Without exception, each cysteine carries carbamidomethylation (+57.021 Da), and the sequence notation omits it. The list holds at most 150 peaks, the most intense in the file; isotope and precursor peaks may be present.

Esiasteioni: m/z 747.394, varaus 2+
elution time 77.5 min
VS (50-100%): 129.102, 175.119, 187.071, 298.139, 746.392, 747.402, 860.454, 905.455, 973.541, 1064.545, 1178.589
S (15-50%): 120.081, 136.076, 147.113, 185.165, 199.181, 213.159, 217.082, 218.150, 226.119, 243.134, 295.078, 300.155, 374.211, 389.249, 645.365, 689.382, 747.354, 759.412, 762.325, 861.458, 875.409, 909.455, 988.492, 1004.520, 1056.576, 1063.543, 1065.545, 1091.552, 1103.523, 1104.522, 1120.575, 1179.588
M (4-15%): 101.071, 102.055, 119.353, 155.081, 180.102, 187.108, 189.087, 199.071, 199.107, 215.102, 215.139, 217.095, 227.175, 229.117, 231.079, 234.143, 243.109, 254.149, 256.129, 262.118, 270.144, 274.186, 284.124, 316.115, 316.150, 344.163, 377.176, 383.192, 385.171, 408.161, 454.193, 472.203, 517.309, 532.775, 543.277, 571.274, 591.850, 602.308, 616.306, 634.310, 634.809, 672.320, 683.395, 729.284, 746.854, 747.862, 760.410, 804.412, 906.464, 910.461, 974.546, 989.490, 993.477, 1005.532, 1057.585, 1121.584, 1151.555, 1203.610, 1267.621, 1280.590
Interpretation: LIM(ox)M(ox)LTNQQTIR - confident, 99%
Share of listed intensity explained: 27%
Bonds covered: 9 of 11
Neutral mass: 1492.773 Da
Stretches of unproven order: T10-I11
Fragment assignments:
101.071 Q immonium
175.119 y1
199.181 a2
227.175 b2
374.211 b3
389.249 y3
408.161 int. IM(ox)M(ox)
517.309 y4
602.308 y10-CH4SO 2+
634.310 y10 2+
634.809 y10 2+ iso1
645.365 y5
759.412 y6
760.410 y6 iso1
860.454 y7
861.458 y7 iso1
973.541 y8
974.546 y8 iso1
1056.576 y9-CH4SO
1057.585 y9-CH4SO iso1
1120.575 y9
1121.584 y9 iso1
1203.610 y10-CH4SO
1267.621 y10

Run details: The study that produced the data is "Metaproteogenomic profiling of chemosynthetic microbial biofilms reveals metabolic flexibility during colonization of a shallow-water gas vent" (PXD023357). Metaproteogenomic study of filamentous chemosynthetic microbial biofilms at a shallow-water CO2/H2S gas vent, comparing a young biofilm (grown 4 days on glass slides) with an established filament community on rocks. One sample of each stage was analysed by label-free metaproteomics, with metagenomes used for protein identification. Proteolysis: trypsin.